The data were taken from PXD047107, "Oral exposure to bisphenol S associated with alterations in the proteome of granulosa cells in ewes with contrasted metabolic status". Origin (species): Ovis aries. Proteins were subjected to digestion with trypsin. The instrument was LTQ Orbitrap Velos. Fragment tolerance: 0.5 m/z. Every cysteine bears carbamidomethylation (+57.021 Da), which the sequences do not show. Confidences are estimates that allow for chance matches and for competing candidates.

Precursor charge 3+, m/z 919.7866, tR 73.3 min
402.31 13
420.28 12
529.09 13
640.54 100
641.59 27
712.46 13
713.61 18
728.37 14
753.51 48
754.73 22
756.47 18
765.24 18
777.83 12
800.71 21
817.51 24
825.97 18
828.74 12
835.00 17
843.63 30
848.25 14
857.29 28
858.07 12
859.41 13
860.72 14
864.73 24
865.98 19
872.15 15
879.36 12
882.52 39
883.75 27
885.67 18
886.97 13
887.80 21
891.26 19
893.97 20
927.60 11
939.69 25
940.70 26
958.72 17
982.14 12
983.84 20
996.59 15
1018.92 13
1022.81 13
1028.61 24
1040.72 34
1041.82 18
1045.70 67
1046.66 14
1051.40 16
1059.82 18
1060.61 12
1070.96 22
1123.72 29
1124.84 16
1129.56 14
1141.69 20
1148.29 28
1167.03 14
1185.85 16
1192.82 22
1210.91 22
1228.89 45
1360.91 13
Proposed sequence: KTFSHELSDFGLESTTGEIPVVAVR, carrying a calcium ion in place of two protons (+37.947 Da) at an undetermined site (weak, 40%)
Labelled peaks:
402.31 13 ?
420.28 12 ?
529.09 13 ?
640.54 100 y6
641.59 27 y6 M+1
712.46 13 b6-H2O
713.61 18 ?
728.37 14 ?
753.51 48 y7
754.73 22 ?
756.47 18 ?
765.24 18 ?
777.83 12 ?
800.71 21 ?
817.51 24 ?
825.97 18 ?
828.74 12 ?
835.00 17 ?
843.63 30 b7
848.25 14 ?
857.29 28 y16(2+)
858.07 12 ?
859.41 13 b15(2+)
860.72 14 ?
864.73 24 y8-H2O
865.98 19 ?
872.15 15 ?
879.36 12 ?
882.52 39 y8
883.75 27 ?
885.67 18 ?
886.97 13 ?
887.80 21 ?
891.26 19 ?
893.97 20 ?
927.60 11 ?
939.69 25 y9
940.70 26 ?
958.72 17 ?
982.14 12 ?
983.84 20 ?
996.59 15 ?
1018.92 13 ?
1022.81 13 y10-H2O
1028.61 24 b9-NH3
1040.72 34 y10
1041.82 18 y10 M+1
1045.70 67 b9
1046.66 14 b9 M+1
1051.40 16 ?
1059.82 18 b19(2+)
1060.61 12 ?
1070.96 22 ?
1123.72 29 y11-H2O
1124.84 16 y11-H2O M+1
1129.56 14 ?
1141.69 20 y11
1148.29 28 ?
1167.03 14 ?
1185.85 16 ?
1192.82 22 b10
1210.91 22 ?
1228.89 45 y12
1360.91 13 ?